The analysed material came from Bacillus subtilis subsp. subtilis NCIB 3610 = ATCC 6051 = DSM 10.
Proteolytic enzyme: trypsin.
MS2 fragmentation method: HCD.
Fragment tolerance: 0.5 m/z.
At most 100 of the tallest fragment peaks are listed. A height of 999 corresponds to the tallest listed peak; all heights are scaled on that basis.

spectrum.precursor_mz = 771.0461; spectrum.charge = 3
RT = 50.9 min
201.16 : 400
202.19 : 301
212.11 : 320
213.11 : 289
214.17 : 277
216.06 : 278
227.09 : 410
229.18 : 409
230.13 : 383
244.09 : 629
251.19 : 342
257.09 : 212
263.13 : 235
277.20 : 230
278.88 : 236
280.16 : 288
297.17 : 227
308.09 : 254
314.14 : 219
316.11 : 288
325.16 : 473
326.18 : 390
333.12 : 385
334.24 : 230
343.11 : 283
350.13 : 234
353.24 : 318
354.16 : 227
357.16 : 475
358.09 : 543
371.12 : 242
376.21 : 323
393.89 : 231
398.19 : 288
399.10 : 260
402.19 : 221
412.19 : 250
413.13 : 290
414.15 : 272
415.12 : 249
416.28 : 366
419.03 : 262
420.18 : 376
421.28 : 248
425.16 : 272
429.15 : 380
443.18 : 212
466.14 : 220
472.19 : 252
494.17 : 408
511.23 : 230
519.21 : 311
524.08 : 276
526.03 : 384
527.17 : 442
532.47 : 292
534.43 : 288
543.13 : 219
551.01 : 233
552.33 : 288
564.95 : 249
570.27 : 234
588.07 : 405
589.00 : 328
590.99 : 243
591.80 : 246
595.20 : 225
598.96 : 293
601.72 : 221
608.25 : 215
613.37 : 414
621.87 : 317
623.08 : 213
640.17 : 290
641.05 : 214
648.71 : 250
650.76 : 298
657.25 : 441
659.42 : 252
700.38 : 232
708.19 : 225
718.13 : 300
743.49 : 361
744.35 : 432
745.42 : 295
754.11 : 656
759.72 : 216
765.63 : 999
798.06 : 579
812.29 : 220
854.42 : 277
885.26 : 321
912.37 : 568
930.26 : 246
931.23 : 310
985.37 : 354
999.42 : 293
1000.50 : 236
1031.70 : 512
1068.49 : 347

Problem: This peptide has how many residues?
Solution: Its length is 19 residues.

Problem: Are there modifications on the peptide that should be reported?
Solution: Modified: yes (oxidation on M4).

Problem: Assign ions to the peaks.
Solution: 333.12 (y2) | 420.18 (y3) | 519.21 (y4) | 930.26 (y8) | 534.43 (y9 2+) | 590.99 (y10 2+) | 659.42 (y11 2+) | 985.37 (y16 2+) | 657.25 (y16 3+) | 343.11 (b3) | 402.19 (y3-H2O) | 472.19 (b4-H2O) | 700.38 (b6-H2O)

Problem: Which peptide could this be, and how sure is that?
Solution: QTIM[+15.9949]DIFEHLHANPEVSWK
Reliability: high

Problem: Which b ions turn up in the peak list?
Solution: b3.